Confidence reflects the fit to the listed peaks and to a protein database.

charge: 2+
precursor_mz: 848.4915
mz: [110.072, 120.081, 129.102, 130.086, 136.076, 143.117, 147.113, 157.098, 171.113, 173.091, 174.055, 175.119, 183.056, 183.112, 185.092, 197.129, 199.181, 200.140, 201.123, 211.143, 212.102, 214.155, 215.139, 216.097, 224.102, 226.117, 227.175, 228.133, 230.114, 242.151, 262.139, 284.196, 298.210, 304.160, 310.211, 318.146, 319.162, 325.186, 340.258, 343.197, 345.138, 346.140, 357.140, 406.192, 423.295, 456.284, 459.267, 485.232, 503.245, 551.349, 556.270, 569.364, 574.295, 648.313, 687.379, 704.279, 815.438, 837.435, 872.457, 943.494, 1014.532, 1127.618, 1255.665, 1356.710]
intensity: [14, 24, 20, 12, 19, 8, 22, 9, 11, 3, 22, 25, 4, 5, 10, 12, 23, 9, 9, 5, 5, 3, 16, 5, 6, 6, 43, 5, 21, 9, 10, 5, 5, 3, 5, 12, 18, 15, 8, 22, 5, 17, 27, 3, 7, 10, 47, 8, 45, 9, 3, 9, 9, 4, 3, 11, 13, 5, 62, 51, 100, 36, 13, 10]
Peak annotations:
175.119,y1 +R
459.267,y5
574.295,y6 +D
687.379,y7 +L
815.438,y9 +GA
872.457,y10 +G
943.494,y11 +A
1014.532,y12 +A
1127.618,y13 +I
1255.665,y14 +Q
1356.710,y15 +T
227.175,b2 +LL
340.258,b3 +L
569.364,b5 +TQ
423.295,b4-H2O
551.349,b5-H2O
199.181,a2
197.129,internal LT-H2O
212.102,internal TQ-H2O
214.155,internal QI-CO
215.139,internal LT
230.114,internal TQ
242.151,internal QI
325.186,internal LTQ-H2O
343.197,internal LTQ
456.284,internal LLTQ
Match: LLLTQIAAGGALDAAAAR
Confidence: near certain, 99%
Monoisotopic mass: 1694.9679 Da; Precursor mass error: +0.3 ppm; Intensity explained: 58%; Cleavages seen: 12 of 17; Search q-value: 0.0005; Species: Spodoptera frugiperda; Neutral mass: 1694.968 Da; Order not fixed by the main ion series: G10-A11

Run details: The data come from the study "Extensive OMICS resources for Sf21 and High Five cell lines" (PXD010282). Species in the dataset: Spodoptera frugiperda and Trichoplusia ni. Experimental condition: strain: Sf21; material: cells; extract: tryptic peptides, high pH reversed-phase prefractionated; method: MaxQuant Andromeda peak list, HCD FTMS. Protease: trypsin. The software merged each recognised isotope cluster into one peak at charge 1.